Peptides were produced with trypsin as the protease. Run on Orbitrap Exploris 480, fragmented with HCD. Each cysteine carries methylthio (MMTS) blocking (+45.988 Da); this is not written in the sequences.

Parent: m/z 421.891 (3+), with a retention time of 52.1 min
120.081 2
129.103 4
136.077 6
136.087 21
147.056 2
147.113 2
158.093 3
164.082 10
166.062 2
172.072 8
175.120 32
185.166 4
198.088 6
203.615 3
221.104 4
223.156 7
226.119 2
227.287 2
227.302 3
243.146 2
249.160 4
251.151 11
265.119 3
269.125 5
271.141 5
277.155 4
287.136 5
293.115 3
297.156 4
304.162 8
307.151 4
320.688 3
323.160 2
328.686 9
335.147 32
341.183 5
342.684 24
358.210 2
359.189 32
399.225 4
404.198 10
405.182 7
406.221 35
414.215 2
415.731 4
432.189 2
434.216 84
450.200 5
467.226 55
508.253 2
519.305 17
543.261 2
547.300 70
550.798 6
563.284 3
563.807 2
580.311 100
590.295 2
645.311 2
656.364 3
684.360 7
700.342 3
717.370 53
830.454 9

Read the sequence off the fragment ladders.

The precursor at m/z 421.891 with charge 3+ has a neutral mass of 1262.651 Da.

For the y series, read from the C-terminus and start from water plus a proton (19.018):
y1 175.120: +156.102 = R
y2 304.162: +129.042 = E
y3 467.226: +163.064 = Y
y4 580.311: +113.085 = L/I
y5 717.370: +137.059 = H
y6 830.454: +113.084 = L/I
Spacing between the final y ion and MH+: 433.20 = residues left unassigned

b ions, from the N-terminus, starting at a proton (1.007):
b1 164.082: +163.075 = possibly Y
b2 221.104: +57.022 = G
b3 335.147: +114.043 = N
b4 434.216: +99.069 = V
b5 547.300: +113.084 = L/I
b6 684.360: +137.060 = H

What the steps support is [gap 163.075]GNVLHLYER; they leave the rest open. L = Leu or Ile.

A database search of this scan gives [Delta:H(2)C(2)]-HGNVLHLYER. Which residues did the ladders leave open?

- [Delta:H(2)C(2)]-H: calculated 163.075, observed 163.075
Peptide mass: 1262.652 Da (calculated).

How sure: probable
Fragment matches: 580.311 (y4), 434.216 (b4), 547.300 (b5), 467.226 (y3), 717.370 (y5), 406.221 (a4), 175.120 (y1), 359.189 (y5++), 335.147 (b3), 342.684 (b6++), 136.087 (a1), 519.305 (a5), 251.151 (int LH), 164.082 (b1), 830.454 (y6), 172.072 (int GN), 304.162 (y2), 684.360 (b6), 223.156 (int LH-CO), 136.077 (imm Y), 550.798 (y9++), 287.136 (y2-NH3), 450.200 (y3-NH3), 271.141 (int GNV), 221.104 (b2), 399.225 (b7++), 277.155 (int LY), 249.160 (int LY-CO), 415.731 (y6++), 307.151 (a3), 700.342 (y5-NH3), 293.115 (int YE), 656.364 (a6), 563.284 (y4-NH3), 158.093 (y1-NH3), 265.119 (int YE-CO), 414.215 (int HLY), 543.261 (int HLYE)